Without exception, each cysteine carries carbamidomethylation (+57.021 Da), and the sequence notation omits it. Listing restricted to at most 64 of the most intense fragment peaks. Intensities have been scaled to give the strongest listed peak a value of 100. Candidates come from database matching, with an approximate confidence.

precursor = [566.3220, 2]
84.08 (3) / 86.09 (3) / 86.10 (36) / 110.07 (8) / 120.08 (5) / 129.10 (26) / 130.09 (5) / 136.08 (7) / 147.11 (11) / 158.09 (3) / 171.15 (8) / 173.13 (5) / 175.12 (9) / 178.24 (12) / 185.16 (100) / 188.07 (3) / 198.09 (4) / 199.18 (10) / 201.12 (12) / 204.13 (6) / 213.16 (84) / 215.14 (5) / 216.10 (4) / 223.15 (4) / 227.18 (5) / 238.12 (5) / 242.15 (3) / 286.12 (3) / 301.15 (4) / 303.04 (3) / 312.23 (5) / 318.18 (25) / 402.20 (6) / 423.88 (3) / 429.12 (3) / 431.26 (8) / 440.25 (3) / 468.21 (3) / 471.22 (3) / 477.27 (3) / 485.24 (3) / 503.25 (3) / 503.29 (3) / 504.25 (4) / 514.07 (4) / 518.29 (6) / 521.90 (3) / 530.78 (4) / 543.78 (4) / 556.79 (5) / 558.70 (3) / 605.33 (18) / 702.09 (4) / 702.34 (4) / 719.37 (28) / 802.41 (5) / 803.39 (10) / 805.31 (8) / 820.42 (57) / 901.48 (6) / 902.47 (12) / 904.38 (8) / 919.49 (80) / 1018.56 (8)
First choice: IVVTNSSINGK 99%
Modifications: none; Theoretical neutral mass: 1130.6295 Da; Precursor error: -0.1 ppm; Explained intensity: 77%; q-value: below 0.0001; Observed mass: 1130.629 Da
Fragment matches: [(185.16, "a2"), (213.16, "b2"), (919.49, "y9"), (820.42, "y8"), (86.10, "imm L/I"), (719.37, "y7"), (129.10, "y1-H2O"), (318.18, "y3"), (605.33, "y6"), (201.12, "VT internal"), (902.47, "y9-NH3"), (147.11, "y1"), (803.39, "y8-NH3"), (1018.56, "y10"), (431.26, "y4"), (518.29, "y5"), (204.13, "y2"), (402.20, "y8-NH3++"), (901.48, "y9-H2O"), (312.23, "b3"), (130.09, "y1-NH3"), (173.13, "VT-CO internal"), (802.41, "y8-H2O"), (198.09, "TN-H2O internal"), (702.34, "y7-NH3"), (301.15, "y3-NH3"), (216.10, "TN internal"), (84.08, "imm K-NH3")]

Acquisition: Origin (species): Prevotella intermedia ATCC 25611 = DSM 20706. Recorded for this sample: strain: ATCC 25611; medium: brain-heart infusion and tryptic soy broth with hemin, vitamin K and cysteine; time: 24 h growth. Proteins were proteolysed with trypsin. Which instrument? Orbitrap Fusion Lumos.